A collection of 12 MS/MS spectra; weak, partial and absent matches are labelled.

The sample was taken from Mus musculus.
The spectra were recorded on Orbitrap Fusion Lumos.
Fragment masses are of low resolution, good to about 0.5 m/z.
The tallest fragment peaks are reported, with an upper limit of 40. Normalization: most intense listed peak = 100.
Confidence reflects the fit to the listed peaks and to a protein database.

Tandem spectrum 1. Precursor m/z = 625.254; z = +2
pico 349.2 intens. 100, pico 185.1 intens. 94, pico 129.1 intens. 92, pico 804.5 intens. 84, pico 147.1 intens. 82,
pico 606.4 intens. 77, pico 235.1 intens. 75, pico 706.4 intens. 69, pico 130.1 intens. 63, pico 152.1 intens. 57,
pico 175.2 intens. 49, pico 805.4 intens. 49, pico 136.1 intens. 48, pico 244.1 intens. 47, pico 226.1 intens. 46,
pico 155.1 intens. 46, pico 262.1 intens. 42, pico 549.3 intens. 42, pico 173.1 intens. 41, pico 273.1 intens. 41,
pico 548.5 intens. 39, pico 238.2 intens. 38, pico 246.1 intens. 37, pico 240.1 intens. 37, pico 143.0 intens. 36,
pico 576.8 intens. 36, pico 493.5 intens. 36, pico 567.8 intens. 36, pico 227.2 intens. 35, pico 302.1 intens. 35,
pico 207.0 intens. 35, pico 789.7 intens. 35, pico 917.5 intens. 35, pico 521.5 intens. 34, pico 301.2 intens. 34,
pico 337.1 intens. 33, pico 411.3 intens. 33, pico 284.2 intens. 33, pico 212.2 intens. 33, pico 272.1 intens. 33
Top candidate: M[Oxidation]SIS[Phospho]EGTVSDK
Posterior probability: 0.95
Other contenders: -
Calculated mass: 1248.4945 Da | Matched intensity: 37% | Protein match: Microtubule-associated protein 1B (Map1b, P14873)
Fragment assignments:
pico 349.2 intens. 100 [y3], pico 185.1 intens. 94 [none], pico 129.1 intens. 92 [y1-18], pico 804.5 intens. 84 [y8-98], pico 147.1 intens. 82 [y1],
pico 606.4 intens. 77 [y6], pico 235.1 intens. 75 [b2], pico 706.4 intens. 69 [none], pico 130.1 intens. 63 [none], pico 152.1 intens. 57 [none],
pico 175.2 intens. 49 [none], pico 805.4 intens. 49 [y8-98+i], pico 136.1 intens. 48 [none], pico 244.1 intens. 47 [none], pico 226.1 intens. 46 [none],
pico 155.1 intens. 46 [none], pico 262.1 intens. 42 [y2], pico 549.3 intens. 42 [y5], pico 173.1 intens. 41 [none], pico 273.1 intens. 41 [none],
pico 548.5 intens. 39 [none], pico 238.2 intens. 38 [none], pico 246.1 intens. 37 [none], pico 240.1 intens. 37 [none], pico 143.0 intens. 36 [none],
pico 576.8 intens. 36 [none], pico 493.5 intens. 36 [none], pico 567.8 intens. 36 [none], pico 227.2 intens. 35 [none], pico 302.1 intens. 35 [none],
pico 207.0 intens. 35 [a2], pico 789.7 intens. 35 [none], pico 917.5 intens. 35 [y9-98], pico 521.5 intens. 34 [none], pico 301.2 intens. 34 [none],
pico 337.1 intens. 33 [none], pico 411.3 intens. 33 [none], pico 284.2 intens. 33 [none], pico 212.2 intens. 33 [none], pico 272.1 intens. 33 [none]

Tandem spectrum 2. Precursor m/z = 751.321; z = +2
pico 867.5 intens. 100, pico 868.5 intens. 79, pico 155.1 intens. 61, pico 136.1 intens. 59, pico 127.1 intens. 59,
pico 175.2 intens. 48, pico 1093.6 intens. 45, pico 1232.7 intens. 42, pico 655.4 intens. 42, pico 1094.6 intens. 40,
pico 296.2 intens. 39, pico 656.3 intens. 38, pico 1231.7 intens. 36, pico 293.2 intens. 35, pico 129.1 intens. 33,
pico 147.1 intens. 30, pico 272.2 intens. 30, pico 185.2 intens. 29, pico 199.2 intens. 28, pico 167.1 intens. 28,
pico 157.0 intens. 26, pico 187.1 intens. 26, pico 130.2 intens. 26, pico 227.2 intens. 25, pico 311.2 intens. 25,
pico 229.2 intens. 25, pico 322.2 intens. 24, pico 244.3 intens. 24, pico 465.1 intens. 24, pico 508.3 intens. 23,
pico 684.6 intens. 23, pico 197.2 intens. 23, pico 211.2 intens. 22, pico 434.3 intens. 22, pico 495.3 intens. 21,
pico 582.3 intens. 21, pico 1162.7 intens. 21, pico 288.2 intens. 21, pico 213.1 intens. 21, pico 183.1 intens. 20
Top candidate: GPSS[Phospho]PEPDFSVFR
Posterior probability: 0.80
Other contenders: GPS[Phospho]SPEPDFSVFR (0.20)
Protein match: Cadherin-22 (Cdh22, Q9WTP5)
Fragment assignments, assuming the first:
pico 867.5 intens. 100 [y7], pico 868.5 intens. 79 [none], pico 155.1 intens. 61 [b2], pico 136.1 intens. 59 [none], pico 127.1 intens. 59 [a2],
pico 175.2 intens. 48 [y1], pico 1093.6 intens. 45 [y9], pico 1232.7 intens. 42 [none], pico 655.4 intens. 42 [y5], pico 1094.6 intens. 40 [none],
pico 296.2 intens. 39 [none], pico 656.3 intens. 38 [none], pico 1231.7 intens. 36 [none], pico 293.2 intens. 35 [none], pico 129.1 intens. 33 [none],
pico 147.1 intens. 30 [none], pico 272.2 intens. 30 [none], pico 185.2 intens. 29 [none], pico 199.2 intens. 28 [none], pico 167.1 intens. 28 [none],
pico 157.0 intens. 26 [none], pico 187.1 intens. 26 [none], pico 130.2 intens. 26 [none], pico 227.2 intens. 25 [none], pico 311.2 intens. 25 [b4-98],
pico 229.2 intens. 25 [none], pico 322.2 intens. 24 [y2], pico 244.3 intens. 24 [none], pico 465.1 intens. 24 [none], pico 508.3 intens. 23 [y4],
pico 684.6 intens. 23 [none], pico 197.2 intens. 23 [none], pico 211.2 intens. 22 [none], pico 434.3 intens. 22 [y7(2+)], pico 495.3 intens. 21 [none],
pico 582.3 intens. 21 [none], pico 1162.7 intens. 21 [y10-98], pico 288.2 intens. 21 [none], pico 213.1 intens. 21 [none], pico 183.1 intens. 20 [none]

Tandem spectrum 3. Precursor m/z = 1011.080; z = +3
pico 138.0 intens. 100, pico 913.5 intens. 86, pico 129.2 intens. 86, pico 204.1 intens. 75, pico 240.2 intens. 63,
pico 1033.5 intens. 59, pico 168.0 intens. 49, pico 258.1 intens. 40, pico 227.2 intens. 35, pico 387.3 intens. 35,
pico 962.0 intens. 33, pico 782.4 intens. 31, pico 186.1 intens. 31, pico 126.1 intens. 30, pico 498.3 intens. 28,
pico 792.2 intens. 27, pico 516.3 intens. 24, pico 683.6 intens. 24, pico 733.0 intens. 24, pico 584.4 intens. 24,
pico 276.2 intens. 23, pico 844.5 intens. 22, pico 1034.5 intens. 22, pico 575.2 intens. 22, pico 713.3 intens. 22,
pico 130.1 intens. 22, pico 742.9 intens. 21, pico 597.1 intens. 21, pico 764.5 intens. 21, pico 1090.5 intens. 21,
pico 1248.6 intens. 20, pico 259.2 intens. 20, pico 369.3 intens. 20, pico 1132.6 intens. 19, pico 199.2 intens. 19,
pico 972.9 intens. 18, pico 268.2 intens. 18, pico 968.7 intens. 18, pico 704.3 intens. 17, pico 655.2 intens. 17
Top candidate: no confident match

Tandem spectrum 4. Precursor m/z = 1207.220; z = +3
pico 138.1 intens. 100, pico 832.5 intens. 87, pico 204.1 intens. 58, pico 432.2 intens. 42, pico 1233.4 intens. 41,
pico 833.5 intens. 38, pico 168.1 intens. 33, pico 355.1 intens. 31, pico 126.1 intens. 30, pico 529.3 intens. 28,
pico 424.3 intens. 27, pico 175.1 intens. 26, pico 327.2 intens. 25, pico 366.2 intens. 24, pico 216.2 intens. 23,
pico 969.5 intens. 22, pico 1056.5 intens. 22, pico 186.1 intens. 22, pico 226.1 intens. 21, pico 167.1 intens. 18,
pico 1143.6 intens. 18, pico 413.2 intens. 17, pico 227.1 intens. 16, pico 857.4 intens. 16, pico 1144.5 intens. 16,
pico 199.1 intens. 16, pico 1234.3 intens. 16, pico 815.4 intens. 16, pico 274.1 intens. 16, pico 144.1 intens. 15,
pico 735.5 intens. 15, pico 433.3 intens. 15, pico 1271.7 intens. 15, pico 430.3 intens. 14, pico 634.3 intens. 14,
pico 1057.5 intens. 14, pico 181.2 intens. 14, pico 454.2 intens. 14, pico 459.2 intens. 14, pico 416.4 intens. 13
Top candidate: unknown

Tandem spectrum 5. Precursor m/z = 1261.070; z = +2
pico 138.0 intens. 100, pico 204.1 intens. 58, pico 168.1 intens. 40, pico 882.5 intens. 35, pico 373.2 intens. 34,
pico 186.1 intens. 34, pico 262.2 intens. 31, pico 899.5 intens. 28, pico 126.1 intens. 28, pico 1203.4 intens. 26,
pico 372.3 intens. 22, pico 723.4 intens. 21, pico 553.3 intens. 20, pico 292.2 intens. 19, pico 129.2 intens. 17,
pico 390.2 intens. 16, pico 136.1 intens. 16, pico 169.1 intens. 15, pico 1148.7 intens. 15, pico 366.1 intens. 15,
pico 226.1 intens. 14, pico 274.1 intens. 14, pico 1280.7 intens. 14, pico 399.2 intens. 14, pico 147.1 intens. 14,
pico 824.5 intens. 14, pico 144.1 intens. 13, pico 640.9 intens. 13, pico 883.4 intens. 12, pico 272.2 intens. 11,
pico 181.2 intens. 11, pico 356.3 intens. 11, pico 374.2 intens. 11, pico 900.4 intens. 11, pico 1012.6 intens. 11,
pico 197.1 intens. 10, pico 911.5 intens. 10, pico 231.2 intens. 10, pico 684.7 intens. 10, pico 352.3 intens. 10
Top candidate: unidentified

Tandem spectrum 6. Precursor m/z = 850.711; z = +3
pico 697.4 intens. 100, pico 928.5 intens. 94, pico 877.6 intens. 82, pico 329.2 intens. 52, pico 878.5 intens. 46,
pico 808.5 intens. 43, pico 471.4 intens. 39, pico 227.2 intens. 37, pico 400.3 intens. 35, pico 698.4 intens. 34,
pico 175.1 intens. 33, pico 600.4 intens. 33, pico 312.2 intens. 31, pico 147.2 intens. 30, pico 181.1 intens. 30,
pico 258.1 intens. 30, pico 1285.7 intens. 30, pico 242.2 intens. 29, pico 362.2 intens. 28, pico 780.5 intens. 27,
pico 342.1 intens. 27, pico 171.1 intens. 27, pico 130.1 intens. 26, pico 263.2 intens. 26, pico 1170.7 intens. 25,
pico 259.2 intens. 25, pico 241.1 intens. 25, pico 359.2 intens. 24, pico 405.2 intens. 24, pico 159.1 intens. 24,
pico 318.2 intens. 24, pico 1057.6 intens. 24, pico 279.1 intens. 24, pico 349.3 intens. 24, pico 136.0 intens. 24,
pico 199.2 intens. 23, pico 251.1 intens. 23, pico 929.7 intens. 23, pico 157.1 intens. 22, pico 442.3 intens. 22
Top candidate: none found

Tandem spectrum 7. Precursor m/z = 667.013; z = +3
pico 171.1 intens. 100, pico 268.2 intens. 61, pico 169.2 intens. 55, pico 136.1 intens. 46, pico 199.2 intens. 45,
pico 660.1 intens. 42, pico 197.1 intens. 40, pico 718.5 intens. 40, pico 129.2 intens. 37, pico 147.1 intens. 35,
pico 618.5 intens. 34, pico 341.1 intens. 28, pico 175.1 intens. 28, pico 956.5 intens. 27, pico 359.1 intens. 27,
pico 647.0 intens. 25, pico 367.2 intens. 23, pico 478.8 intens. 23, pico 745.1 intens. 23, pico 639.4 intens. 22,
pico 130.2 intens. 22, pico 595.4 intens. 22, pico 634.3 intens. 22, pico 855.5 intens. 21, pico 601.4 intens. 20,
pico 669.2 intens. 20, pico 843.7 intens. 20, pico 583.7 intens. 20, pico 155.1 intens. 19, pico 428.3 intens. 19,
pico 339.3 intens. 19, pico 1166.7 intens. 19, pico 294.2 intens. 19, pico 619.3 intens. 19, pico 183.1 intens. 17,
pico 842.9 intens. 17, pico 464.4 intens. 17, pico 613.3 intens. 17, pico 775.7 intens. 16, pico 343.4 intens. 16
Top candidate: unidentified

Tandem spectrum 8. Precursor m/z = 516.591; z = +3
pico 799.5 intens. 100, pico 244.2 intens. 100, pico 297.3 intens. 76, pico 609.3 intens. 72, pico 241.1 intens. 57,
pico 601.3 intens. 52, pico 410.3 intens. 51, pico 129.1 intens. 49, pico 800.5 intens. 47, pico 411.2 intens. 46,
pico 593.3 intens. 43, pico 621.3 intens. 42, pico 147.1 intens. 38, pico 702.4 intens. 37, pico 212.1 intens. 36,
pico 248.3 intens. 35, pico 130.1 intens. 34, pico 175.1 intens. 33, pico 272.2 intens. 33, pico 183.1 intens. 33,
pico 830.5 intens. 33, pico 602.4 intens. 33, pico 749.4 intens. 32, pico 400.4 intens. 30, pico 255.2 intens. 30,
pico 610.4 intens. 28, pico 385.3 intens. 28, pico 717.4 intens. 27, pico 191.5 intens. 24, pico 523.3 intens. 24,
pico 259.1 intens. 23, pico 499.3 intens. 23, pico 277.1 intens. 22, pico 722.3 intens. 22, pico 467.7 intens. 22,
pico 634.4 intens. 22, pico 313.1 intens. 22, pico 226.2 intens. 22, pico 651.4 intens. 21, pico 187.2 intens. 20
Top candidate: SRS[Phospho]PLQPTSEIPR
Posterior probability: 0.95
Other contenders: S[Phospho]RSPLQPTSEIPR (0.05)
Calculated mass: 1546.7505 Da | Matched intensity: 44% | Protein match: E3 ubiquitin-protein ligase RLIM (Rlim, Q9WTV7)
Fragment assignments, assuming the first:
pico 799.5 intens. 100 [y7], pico 244.2 intens. 100 [b2], pico 297.3 intens. 76 [none], pico 609.3 intens. 72 [none], pico 241.1 intens. 57 [none],
pico 601.3 intens. 52 [y5], pico 410.3 intens. 51 [b4-98], pico 129.1 intens. 49 [none], pico 800.5 intens. 47 [y7+i], pico 411.2 intens. 46 [none],
pico 593.3 intens. 43 [none], pico 621.3 intens. 42 [b5], pico 147.1 intens. 38 [none], pico 702.4 intens. 37 [y6], pico 212.1 intens. 36 [none],
pico 248.3 intens. 35 [none], pico 130.1 intens. 34 [none], pico 175.1 intens. 33 [y1], pico 272.2 intens. 33 [y2], pico 183.1 intens. 33 [none],
pico 830.5 intens. 33 [none], pico 602.4 intens. 33 [none], pico 749.4 intens. 32 [b6], pico 400.4 intens. 30 [y7(2+)], pico 255.2 intens. 30 [none],
pico 610.4 intens. 28 [none], pico 385.3 intens. 28 [y3], pico 717.4 intens. 27 [none], pico 191.5 intens. 24 [none], pico 523.3 intens. 24 [b5-98],
pico 259.1 intens. 23 [none], pico 499.3 intens. 23 [none], pico 277.1 intens. 22 [none], pico 722.3 intens. 22 [none], pico 467.7 intens. 22 [none],
pico 634.4 intens. 22 [none], pico 313.1 intens. 22 [b3-98], pico 226.2 intens. 22 [b2-18], pico 651.4 intens. 21 [b6-98], pico 187.2 intens. 20 [none]

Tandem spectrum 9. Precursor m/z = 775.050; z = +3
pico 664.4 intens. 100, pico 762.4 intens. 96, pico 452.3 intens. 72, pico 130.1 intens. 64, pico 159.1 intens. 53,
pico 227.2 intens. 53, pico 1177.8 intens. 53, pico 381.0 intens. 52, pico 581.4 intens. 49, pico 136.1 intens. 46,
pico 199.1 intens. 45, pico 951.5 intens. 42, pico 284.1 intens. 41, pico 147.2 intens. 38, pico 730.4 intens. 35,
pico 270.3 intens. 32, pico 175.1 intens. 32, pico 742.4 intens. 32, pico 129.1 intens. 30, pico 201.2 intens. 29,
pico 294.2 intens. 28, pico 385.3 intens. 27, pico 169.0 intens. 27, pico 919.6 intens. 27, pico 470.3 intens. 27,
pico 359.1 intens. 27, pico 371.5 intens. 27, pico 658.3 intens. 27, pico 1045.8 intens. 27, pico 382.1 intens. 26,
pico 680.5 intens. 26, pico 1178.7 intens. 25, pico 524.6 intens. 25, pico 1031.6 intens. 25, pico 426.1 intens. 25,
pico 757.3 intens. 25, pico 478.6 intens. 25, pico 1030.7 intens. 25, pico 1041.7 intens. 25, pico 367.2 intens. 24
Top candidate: IRLS[Phospho]PDPWTPETGLVTDAFK
Posterior probability: 0.95
Other contenders: -
Calculated mass: 2322.1297 Da | Matched intensity: 52% | Protein match: Fatty acid CoA ligase Acsl3 (Acsl3, Q9CZW4)
Fragment assignments:
pico 664.4 intens. 100 [b6-98], pico 762.4 intens. 96 [b6], pico 452.3 intens. 72 [b4-98], pico 130.1 intens. 64 [y1-17], pico 159.1 intens. 53 [imm W],
pico 227.2 intens. 53 [none], pico 1177.8 intens. 53 [y11], pico 381.0 intens. 52 [none], pico 581.4 intens. 49 [y5], pico 136.1 intens. 46 [none],
pico 199.1 intens. 45 [none], pico 951.5 intens. 42 [y9], pico 284.1 intens. 41 [none], pico 147.2 intens. 38 [y1], pico 730.4 intens. 35 [none],
pico 270.3 intens. 32 [b2], pico 175.1 intens. 32 [none], pico 742.4 intens. 32 [parent-98(3+)], pico 129.1 intens. 30 [y1-18], pico 201.2 intens. 29 [none],
pico 294.2 intens. 28 [y2], pico 385.3 intens. 27 [none], pico 169.0 intens. 27 [none], pico 919.6 intens. 27 [none], pico 470.3 intens. 27 [none],
pico 359.1 intens. 27 [none], pico 371.5 intens. 27 [none], pico 658.3 intens. 27 [none], pico 1045.8 intens. 27 [none], pico 382.1 intens. 26 [none],
pico 680.5 intens. 26 [y6], pico 1178.7 intens. 25 [y11+i], pico 524.6 intens. 25 [none], pico 1031.6 intens. 25 [none], pico 426.1 intens. 25 [y8(2+)],
pico 757.3 intens. 25 [b13-18(2+) or b13-17(2+)], pico 478.6 intens. 25 [none], pico 1030.7 intens. 25 [none], pico 1041.7 intens. 25 [none], pico 367.2 intens. 24 [none]

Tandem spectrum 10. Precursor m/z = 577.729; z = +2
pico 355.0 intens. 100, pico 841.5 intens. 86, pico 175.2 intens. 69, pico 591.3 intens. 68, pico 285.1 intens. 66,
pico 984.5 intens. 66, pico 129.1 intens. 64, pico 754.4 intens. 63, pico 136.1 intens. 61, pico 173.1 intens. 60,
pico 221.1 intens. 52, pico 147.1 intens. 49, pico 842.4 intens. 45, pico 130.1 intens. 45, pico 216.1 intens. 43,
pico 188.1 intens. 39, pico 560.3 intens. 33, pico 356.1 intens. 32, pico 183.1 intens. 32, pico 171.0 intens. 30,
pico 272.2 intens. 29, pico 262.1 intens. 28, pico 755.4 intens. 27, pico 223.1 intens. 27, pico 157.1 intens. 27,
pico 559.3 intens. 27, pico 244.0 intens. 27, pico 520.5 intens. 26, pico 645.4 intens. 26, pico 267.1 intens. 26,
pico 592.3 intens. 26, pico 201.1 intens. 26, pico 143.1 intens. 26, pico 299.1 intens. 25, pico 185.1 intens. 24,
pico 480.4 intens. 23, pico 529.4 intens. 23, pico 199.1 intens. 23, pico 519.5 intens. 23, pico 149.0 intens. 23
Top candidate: NTSYAS[Phospho]FER
Posterior probability: 0.75
Other contenders: NTS[Phospho]YASFER (0.25)
Protein match: Death-associated protein kinase 3 (Dapk3, O54784)
Fragment assignments, assuming the first:
pico 355.0 intens. 100 [none], pico 841.5 intens. 86 [y7-98], pico 175.2 intens. 69 [y1], pico 591.3 intens. 68 [y5-98], pico 285.1 intens. 66 [b3-18],
pico 984.5 intens. 66 [none], pico 129.1 intens. 64 [none], pico 754.4 intens. 63 [y6-98], pico 136.1 intens. 61 [imm Y], pico 173.1 intens. 60 [none],
pico 221.1 intens. 52 [none], pico 147.1 intens. 49 [none], pico 842.4 intens. 45 [y7-98+i], pico 130.1 intens. 45 [none], pico 216.1 intens. 43 [b2],
pico 188.1 intens. 39 [a2], pico 560.3 intens. 33 [none], pico 356.1 intens. 32 [none], pico 183.1 intens. 32 [none], pico 171.0 intens. 30 [none],
pico 272.2 intens. 29 [none], pico 262.1 intens. 28 [none], pico 755.4 intens. 27 [y6-98+i], pico 223.1 intens. 27 [none], pico 157.1 intens. 27 [y1-18],
pico 559.3 intens. 27 [none], pico 244.0 intens. 27 [none], pico 520.5 intens. 26 [none], pico 645.4 intens. 26 [none], pico 267.1 intens. 26 [none],
pico 592.3 intens. 26 [y5-98+i], pico 201.1 intens. 26 [none], pico 143.1 intens. 26 [none], pico 299.1 intens. 25 [none], pico 185.1 intens. 24 [none],
pico 480.4 intens. 23 [none], pico 529.4 intens. 23 [none], pico 199.1 intens. 23 [b2-17], pico 519.5 intens. 23 [none], pico 149.0 intens. 23 [none]

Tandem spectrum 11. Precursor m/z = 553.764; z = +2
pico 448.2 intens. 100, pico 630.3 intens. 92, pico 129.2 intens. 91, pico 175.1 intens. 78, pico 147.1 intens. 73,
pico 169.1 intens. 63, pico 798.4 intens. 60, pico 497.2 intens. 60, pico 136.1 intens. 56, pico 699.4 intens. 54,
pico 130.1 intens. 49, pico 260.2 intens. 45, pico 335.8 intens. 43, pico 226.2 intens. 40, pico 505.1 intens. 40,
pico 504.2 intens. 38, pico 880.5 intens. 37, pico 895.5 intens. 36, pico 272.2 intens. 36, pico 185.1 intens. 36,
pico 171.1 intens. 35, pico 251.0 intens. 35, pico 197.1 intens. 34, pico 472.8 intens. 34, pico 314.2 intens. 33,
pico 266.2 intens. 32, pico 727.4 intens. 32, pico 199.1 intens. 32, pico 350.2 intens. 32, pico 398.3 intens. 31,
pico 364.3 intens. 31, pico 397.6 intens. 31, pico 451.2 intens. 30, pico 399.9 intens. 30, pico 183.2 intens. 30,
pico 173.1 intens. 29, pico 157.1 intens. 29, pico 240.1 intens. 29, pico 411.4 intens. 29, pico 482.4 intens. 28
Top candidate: IPVS[Phospho]PEQTR
Posterior probability: 0.98
Other contenders: -
Calculated mass: 1105.5169 Da | Matched intensity: 29% | Protein match: Actin-related protein 8 (Actr8, Q8R2S9)
Fragment assignments:
pico 448.2 intens. 100 [none], pico 630.3 intens. 92 [y5], pico 129.2 intens. 91 [none], pico 175.1 intens. 78 [y1], pico 147.1 intens. 73 [none],
pico 169.1 intens. 63 [none], pico 798.4 intens. 60 [y7-98], pico 497.2 intens. 60 [y8(2+)], pico 136.1 intens. 56 [none], pico 699.4 intens. 54 [y6-98],
pico 130.1 intens. 49 [none], pico 260.2 intens. 45 [none], pico 335.8 intens. 43 [none], pico 226.2 intens. 40 [none], pico 505.1 intens. 40 [parent-98(2+)],
pico 504.2 intens. 38 [none], pico 880.5 intens. 37 [none], pico 895.5 intens. 36 [y8-98], pico 272.2 intens. 36 [none], pico 185.1 intens. 36 [none],
pico 171.1 intens. 35 [none], pico 251.0 intens. 35 [none], pico 197.1 intens. 34 [none], pico 472.8 intens. 34 [none], pico 314.2 intens. 33 [none],
pico 266.2 intens. 32 [none], pico 727.4 intens. 32 [none], pico 199.1 intens. 32 [none], pico 350.2 intens. 32 [none], pico 398.3 intens. 31 [none],
pico 364.3 intens. 31 [none], pico 397.6 intens. 31 [none], pico 451.2 intens. 30 [none], pico 399.9 intens. 30 [y7-98(2+)], pico 183.2 intens. 30 [a2],
pico 173.1 intens. 29 [none], pico 157.1 intens. 29 [y1-18], pico 240.1 intens. 29 [none], pico 411.4 intens. 29 [none], pico 482.4 intens. 28 [none]

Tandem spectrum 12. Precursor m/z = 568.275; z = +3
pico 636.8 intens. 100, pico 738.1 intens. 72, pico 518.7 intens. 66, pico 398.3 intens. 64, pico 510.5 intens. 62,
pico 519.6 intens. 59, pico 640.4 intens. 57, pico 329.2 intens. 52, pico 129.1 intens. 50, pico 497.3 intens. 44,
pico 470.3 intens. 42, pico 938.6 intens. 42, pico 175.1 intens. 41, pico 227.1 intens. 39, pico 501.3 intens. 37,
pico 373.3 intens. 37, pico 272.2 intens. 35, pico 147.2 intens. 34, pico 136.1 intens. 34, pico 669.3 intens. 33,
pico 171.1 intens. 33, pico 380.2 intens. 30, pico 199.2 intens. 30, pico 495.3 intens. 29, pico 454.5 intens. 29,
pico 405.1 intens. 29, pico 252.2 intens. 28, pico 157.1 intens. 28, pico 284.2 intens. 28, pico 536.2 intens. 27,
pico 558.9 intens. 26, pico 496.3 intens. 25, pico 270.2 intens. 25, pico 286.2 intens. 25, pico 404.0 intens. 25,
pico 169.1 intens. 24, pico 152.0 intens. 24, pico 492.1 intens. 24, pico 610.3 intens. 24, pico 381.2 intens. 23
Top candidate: MSDHRPVLTAVS[Phospho]PGR
Posterior probability: 0.99
Other contenders: -
Calculated mass: 1701.8022 Da | Matched intensity: 21% | Protein match: Double zinc ribbon and ankyrin repeat-containing protein 1 (Dzank1, Q8C008)
Fragment assignments:
pico 636.8 intens. 100 [none], pico 738.1 intens. 72 [none], pico 518.7 intens. 66 [none], pico 398.3 intens. 64 [y4-98], pico 510.5 intens. 62 [b14(3+) or b9-18(2+)],
pico 519.6 intens. 59 [none], pico 640.4 intens. 57 [none], pico 329.2 intens. 52 [y3], pico 129.1 intens. 50 [none], pico 497.3 intens. 44 [y5-98],
pico 470.3 intens. 42 [none], pico 938.6 intens. 42 [none], pico 175.1 intens. 41 [y1], pico 227.1 intens. 39 [none], pico 501.3 intens. 37 [none],
pico 373.3 intens. 37 [none], pico 272.2 intens. 35 [none], pico 147.2 intens. 34 [none], pico 136.1 intens. 34 [none], pico 669.3 intens. 33 [none],
pico 171.1 intens. 33 [none], pico 380.2 intens. 30 [none], pico 199.2 intens. 30 [none], pico 495.3 intens. 29 [none], pico 454.5 intens. 29 [none],
pico 405.1 intens. 29 [none], pico 252.2 intens. 28 [none], pico 157.1 intens. 28 [y1-18], pico 284.2 intens. 28 [none], pico 536.2 intens. 27 [none],
pico 558.9 intens. 26 [none], pico 496.3 intens. 25 [none], pico 270.2 intens. 25 [none], pico 286.2 intens. 25 [none], pico 404.0 intens. 25 [none],
pico 169.1 intens. 24 [none], pico 152.0 intens. 24 [none], pico 492.1 intens. 24 [none], pico 610.3 intens. 24 [b5-17], pico 381.2 intens. 23 [none]